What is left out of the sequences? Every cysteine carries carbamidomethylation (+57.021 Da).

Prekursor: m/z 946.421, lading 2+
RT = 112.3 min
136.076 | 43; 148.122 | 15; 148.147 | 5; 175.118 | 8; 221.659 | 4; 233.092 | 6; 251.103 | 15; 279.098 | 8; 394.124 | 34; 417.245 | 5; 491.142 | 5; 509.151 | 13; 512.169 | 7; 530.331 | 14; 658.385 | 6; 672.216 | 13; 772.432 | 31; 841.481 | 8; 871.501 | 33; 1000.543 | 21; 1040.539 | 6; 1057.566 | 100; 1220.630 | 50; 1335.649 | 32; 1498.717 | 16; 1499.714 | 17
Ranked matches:
  YDDYDYGEVNQLLER - 99%
Modifications: none | Elemental formula: C83H118N20O31 | Calculated monoisotopic mass: 1890.8272 Da | Share of listed intensity explained: 90% | Cleavages seen: 12 of 14 | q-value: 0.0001 | Observed mass: 1890.827 Da
Explained peaks:
136.076 | 43 (immonium Y); 148.122 | 15 (?); 148.147 | 5 (?); 175.118 | 8 (y1); 221.659 | 4 (?); 233.092 | 6 (?); 251.103 | 15 (a2); 279.098 | 8 (b2); 394.124 | 34 (b3); 417.245 | 5 (y3); 491.142 | 5 (?); 509.151 | 13 (internal DDYD); 512.169 | 7 (?); 530.331 | 14 (y4); 658.385 | 6 (y5); 672.216 | 13 (b5); 772.432 | 31 (y6); 841.481 | 8 (?); 871.501 | 33 (y7); 1000.543 | 21 (y8); 1040.539 | 6 (y9-NH3); 1057.566 | 100 (y9); 1220.630 | 50 (y10); 1335.649 | 32 (y11); 1498.717 | 16 (y12); 1499.714 | 17 (y12 13C)

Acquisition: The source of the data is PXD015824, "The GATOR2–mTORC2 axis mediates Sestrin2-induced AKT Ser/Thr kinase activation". In terms of species, the sample is from Homo sapiens. Cleavage enzyme: trypsin. Measured on Orbitrap Fusion (HCD).